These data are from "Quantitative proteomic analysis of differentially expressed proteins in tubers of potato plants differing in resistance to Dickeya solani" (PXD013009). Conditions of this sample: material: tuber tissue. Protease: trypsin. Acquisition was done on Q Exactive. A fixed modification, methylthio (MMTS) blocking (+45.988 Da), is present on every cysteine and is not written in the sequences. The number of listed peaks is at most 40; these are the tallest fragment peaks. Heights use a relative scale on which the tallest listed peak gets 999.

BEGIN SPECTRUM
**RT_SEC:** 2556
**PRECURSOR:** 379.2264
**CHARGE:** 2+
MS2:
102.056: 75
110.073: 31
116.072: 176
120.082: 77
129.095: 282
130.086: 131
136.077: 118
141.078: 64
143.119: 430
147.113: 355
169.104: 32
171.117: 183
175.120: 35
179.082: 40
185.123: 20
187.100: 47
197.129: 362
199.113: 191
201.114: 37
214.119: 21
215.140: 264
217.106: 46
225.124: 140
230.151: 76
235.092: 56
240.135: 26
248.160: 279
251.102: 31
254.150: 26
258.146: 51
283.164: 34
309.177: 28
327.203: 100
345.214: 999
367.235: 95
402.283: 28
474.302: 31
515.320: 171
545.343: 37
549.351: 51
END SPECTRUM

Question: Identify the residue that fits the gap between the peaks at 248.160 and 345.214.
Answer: Peak-to-peak difference 97.054; matches proline (P), residue mass 97.053.

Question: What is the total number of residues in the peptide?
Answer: Its length is 7 residues.

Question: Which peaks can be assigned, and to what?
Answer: 102.056 [a1], 130.086 [y1-NH3], 147.113 [y1], 215.140 [a2], 225.124 [b2-H2O], 230.151 [y2-H2O], 248.160 [y2], 327.203 [y3-H2O], 345.214 [y3], 515.320 [y5]

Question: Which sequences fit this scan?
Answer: ELGIPTK - very likely, 95%

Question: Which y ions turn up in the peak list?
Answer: y1, y2, y3 and y5.